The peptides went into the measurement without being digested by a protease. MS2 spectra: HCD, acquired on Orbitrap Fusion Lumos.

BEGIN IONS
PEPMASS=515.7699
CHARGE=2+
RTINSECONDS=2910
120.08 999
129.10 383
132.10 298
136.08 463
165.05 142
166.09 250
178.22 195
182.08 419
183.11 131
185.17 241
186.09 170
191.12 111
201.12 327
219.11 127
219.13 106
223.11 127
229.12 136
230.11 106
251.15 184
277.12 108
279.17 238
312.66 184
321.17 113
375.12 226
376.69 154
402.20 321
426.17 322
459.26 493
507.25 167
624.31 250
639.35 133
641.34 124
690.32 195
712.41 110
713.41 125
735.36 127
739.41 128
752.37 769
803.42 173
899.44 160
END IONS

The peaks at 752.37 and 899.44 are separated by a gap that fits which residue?
Here the gap is 147.07, a match for phenylalanine (F) with its residue mass of 147.07.

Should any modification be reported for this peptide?
No.

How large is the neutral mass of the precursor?
First m/z − 1.00728, then × 2: 1029.525 Da.

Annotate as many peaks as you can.
120.08 imm F; 752.37 b7; 132.10 y1; 624.31 b6; 279.17 y2; 251.15 b2; 312.66 b6++; 899.44 b8; 376.69 b7++

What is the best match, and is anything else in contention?
IHSTGQQFI (confidence 0.95)

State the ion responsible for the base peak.
Ion imm F is the peak at m/z 120.08: the immonium ion of phenylalanine.